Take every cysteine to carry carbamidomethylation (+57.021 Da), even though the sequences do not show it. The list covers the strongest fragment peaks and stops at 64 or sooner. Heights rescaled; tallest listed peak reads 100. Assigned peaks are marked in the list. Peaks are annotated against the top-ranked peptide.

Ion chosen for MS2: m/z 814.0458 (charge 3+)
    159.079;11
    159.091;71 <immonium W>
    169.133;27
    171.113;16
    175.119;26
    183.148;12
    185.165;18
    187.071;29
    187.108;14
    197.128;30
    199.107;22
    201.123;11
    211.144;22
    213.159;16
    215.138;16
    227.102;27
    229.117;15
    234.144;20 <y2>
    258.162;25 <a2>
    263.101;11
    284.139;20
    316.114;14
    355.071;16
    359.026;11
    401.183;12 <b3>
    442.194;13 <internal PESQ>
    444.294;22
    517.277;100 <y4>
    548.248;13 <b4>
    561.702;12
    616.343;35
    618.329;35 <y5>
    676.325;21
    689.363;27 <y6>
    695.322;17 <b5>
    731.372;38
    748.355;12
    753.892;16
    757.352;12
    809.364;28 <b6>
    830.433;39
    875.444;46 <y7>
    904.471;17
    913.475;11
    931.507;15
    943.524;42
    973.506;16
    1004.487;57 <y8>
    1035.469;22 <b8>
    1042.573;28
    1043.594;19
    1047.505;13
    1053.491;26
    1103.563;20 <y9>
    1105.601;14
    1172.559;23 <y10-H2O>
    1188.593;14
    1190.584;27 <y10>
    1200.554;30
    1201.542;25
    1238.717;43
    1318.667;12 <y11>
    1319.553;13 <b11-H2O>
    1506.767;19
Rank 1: WVDFFNPESQSVEWATPWSK
P(correct): 0.99
PTMs: none
Precursor mass error: -0.7 ppm
Observed mass: 2439.116 Da
Residues the ladder does not order: W1-D3, P7-E8, P17-W18, S19-K20

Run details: Taxonomy: Nicotiana benthamiana. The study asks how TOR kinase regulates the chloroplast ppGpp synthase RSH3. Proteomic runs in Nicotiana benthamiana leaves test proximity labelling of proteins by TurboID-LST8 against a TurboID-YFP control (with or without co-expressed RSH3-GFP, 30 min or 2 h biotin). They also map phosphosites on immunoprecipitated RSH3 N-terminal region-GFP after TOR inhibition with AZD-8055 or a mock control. The sample: material: leaf; treatment: biotin labelling; time: 2 h; extract: streptavidin enrichment of biotinylated proteins. The protease used was trypsin. Run on Q Exactive, fragmented with HCD.